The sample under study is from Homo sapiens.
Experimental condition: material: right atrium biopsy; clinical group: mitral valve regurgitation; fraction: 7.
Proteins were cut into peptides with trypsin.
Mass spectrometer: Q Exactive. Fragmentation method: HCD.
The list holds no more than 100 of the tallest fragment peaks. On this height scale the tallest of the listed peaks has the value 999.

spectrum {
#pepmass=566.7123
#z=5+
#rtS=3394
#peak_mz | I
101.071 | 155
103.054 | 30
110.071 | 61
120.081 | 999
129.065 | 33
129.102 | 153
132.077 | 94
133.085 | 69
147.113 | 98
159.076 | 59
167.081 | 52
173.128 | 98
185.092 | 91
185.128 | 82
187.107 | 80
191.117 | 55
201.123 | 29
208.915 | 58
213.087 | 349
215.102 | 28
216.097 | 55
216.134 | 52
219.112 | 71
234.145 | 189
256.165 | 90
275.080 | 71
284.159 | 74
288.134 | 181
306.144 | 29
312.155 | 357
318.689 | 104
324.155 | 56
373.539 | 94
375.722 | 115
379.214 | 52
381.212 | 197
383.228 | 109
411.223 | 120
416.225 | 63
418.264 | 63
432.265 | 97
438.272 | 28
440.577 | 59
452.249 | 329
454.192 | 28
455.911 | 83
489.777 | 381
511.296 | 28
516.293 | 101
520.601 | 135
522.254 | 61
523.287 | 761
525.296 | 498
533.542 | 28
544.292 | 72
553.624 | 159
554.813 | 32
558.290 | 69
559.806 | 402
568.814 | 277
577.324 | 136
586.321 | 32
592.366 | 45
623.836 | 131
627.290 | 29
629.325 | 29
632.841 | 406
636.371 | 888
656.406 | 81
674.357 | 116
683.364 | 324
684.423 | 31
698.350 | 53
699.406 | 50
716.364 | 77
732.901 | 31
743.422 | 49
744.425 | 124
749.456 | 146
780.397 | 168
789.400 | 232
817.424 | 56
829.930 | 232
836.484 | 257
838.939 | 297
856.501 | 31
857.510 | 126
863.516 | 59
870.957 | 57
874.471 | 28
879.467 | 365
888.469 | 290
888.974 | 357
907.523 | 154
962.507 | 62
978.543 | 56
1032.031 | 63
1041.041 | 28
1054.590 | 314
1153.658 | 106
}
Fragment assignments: {"immonium Q": 101.071, "immonium H": 110.071, "immonium F": 120.081, "y1-H2O": 129.102, "y1": 147.113, "internal-SA": 159.076, "internal-SI-CO": 173.128, "internal-PD-CO": 185.092, "internal-AI": 185.128, "internal-DV-CO": 187.107, "internal-FA-CO": 191.117, "internal-SI": 201.123, "internal-PD": 213.087, "internal-DV": 215.102, "internal-SQ": 216.097, "y2-H2O": 216.134, "internal-FA": 219.112, "y2": 234.145, "internal-LAA": 256.165, "internal-FAS-H2O": 288.134, "internal-FAS": 306.144, "internal-PDV": 312.155, "y6^2": 318.689, "b7^2": 375.722, "y3": 381.212, "internal-PDVV": 411.223, "b8^2": 432.265, "y4": 452.249, "b13^3": 455.911, "b9^2": 489.777, "b10-H2O^2": 516.293, "y5": 523.287, "b10^2": 525.296, "internal-PDVVF": 558.290, "b11-H2O^2": 559.806, "b11^2": 568.814, "b5": 592.366, "b12-H2O^2": 623.836, "internal-PDVVFA": 629.325, "b12^2": 632.841, "y6": 636.371, "b13-H2O^2": 674.357, "b13^2": 683.364, "y14^2": 732.901, "y7": 749.456, "b15-H2O^2": 780.397, "b15^2": 789.400, "b16-H2O^2": 829.930, "y8": 836.484, "b16^2": 838.939, "b8": 863.516, "b17-H2O^2": 879.467, "b17^2": 888.469, "b17^2 isotope": 888.974, "y9": 907.523, "b9": 978.543, "b20-H2O^2": 1032.031, "b20^2": 1041.041, "y10": 1054.590, "y11": 1153.658}
Top candidate: KRGIHSAIDASQTPDVVFASILAAFSK (confidence 0.99)
Modifications: none | Molecular formula: C127H205N35O38 | Backbone bonds with an ion: 20 of 26 | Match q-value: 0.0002 | Neutral mass: 2828.525 Da